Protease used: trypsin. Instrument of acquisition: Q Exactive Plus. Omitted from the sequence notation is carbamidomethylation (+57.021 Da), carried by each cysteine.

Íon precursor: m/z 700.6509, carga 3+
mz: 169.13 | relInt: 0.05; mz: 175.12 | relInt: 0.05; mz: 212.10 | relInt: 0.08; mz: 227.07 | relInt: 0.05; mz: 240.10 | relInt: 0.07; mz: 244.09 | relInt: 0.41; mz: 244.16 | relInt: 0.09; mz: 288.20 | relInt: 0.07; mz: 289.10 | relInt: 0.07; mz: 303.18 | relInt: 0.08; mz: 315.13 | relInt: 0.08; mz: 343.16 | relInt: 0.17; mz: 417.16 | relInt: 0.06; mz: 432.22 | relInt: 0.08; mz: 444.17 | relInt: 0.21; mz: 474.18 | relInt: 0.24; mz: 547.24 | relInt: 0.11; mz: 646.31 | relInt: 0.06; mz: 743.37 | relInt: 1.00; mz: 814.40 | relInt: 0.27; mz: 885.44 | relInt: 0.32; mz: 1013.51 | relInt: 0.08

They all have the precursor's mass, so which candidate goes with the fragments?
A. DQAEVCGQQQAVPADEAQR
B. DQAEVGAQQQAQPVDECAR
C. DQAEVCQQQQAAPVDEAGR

Answer: C
Matching b and y ions: 6 for A, 4 for B and 12 for C.

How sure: high
Peak annotations: 175.12 (y1); 227.07 (b2-NH3); 244.09 (b2); 289.10 (CQ internal); 303.18 (y3); 315.13 (b3); 417.16 (CQQ internal); 432.22 (y4); 444.17 (b4); 547.24 (y5); 646.31 (y6); 743.37 (y7); 814.40 (y8); 885.44 (y9); 1013.51 (y10)